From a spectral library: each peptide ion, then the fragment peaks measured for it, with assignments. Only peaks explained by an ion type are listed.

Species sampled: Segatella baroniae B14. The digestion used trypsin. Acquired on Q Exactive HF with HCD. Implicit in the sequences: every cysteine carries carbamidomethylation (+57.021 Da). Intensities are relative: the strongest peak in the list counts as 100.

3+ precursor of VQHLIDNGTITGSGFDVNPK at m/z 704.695
147.1125 ... 8 = y1; 159.0764 ... 7 = internal-GT
187.1438 ... 10 = internal-TI-CO; 215.1386 ... 9 = internal-TI
223.1552 ... 6 = internal-HL-CO; 226.1543 ... 9 = y2-H2O
228.1340 ... 8 = b2; 244.1652 ... 45 = y2
251.1495 ... 12 = internal-HL; 320.1237 ... 6 = internal-GFD
341.1810 ... 16 = y3-NH3; 358.2083 ... 37 = y3
365.1921 ... 36 = b3; 450.2818 ... 6 = a4
451.7220 ... 6 = y9-H2O++; 457.2762 ... 37 = y4
478.2794 ... 32 = b4; 480.7477 ... 16 = b9-H2O++
502.2462 ... 7 = y10-H2O++; 572.3031 ... 28 = y5
591.3617 ... 28 = b5; 719.3760 ... 35 = y6
776.3928 ... 50 = y7; 820.4294 ... 14 = b7
863.4246 ... 46 = y8; 877.4506 ... 24 = b8
902.4374 ... 9 = y9-H2O; 920.4459 ... 99 = y9
950.5026 ... 7 = a9; 960.4882 ... 69 = b9-H2O
978.4973 ... 47 = b9; 1003.4815 ... 14 = y10-H2O
1021.4935 ... 100 = y10; 1073.5717 ... 11 = b10-H2O
1091.5792 ... 8 = b10; 1134.5770 ... 15 = y11
Confidence in the match: confident

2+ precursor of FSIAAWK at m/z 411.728
84.0812 ... 3 = imm. K-NH3; 86.0968 ... 24 = imm. L/I
120.0807 ... 100 = imm. F; 129.1021 ... 4 = y1-H2O
130.0862 ... 3 = y1-NH3; 147.1126 ... 8 = y1
157.1332 ... 1 = internal-IA-CO; 159.0913 ... 13 = imm. W
173.1282 ... 3 = internal-SI-CO; 185.1283 ... 2 = internal-IA
201.1232 ... 2 = internal-SI; 207.1125 ... 23 = a2
217.0967 ... 2 = b2-H2O; 230.1288 ... 1 = internal-AW-CO
235.1073 ... 9 = b2; 256.1649 ... 3 = internal-IAA
258.1233 ... 2 = internal-AW; 272.1597 ... 4 = internal-SIA
316.1641 ... 2 = y2-NH3; 329.1601 ... 2 = internal-AAW
330.1803 ... 2 = b3-H2O; 333.1913 ... 16 = y2
343.1968 ... 4 = internal-SIAA; 404.2284 ... 8 = y3
442.2428 ... 1 = internal-IAAW; 475.2655 ... 16 = y4
588.3492 ... 10 = y5; 675.3812 ... 11 = y6
Confidence in the match: confident